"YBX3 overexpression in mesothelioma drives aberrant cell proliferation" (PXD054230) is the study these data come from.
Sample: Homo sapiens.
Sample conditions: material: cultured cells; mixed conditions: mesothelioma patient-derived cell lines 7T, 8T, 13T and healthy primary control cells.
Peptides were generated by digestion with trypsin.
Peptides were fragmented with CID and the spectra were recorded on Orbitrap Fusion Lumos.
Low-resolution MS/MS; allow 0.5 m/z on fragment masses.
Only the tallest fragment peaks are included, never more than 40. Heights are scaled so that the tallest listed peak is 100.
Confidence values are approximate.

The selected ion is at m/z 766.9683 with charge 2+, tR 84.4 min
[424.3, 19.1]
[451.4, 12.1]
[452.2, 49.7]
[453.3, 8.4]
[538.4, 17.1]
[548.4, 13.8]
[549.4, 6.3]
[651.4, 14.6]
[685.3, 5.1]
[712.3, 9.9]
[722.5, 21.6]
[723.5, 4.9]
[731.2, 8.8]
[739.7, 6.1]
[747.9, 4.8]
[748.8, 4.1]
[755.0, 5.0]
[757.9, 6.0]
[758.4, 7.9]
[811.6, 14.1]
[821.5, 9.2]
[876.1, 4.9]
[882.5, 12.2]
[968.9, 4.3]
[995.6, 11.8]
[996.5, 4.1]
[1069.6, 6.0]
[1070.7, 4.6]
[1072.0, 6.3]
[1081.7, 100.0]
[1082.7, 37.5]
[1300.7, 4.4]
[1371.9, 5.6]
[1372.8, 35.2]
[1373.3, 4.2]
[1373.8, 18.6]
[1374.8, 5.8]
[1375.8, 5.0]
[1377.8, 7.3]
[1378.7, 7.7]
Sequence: (+304.21)-FPYVALSK(+304.21)
Estimated probability: 99%
Mods: a TMTpro tag on the N-terminus and a TMTpro tag on K8; Molecular formula: C62[13C]14H119N11[15N]4O17; Calculated mass: 1531.9259 Da; Mass error: -2.5 ppm; Cleavages seen: 6 of 7; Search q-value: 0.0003; Measured neutral mass: 1531.922 Da
Annotation:
y7: 1081.7
b1: 452.2
y4: 722.5
a1: 424.3
y2: 538.4
y3: 651.4
b4: 811.6
b5: 882.5
y1: 451.4
b6: 995.6
b3: 712.3
y5: 821.5
b1 isotope: 453.3
precursor-H2O²⁺: 757.9
y4 isotope: 723.5
b6 isotope: 996.5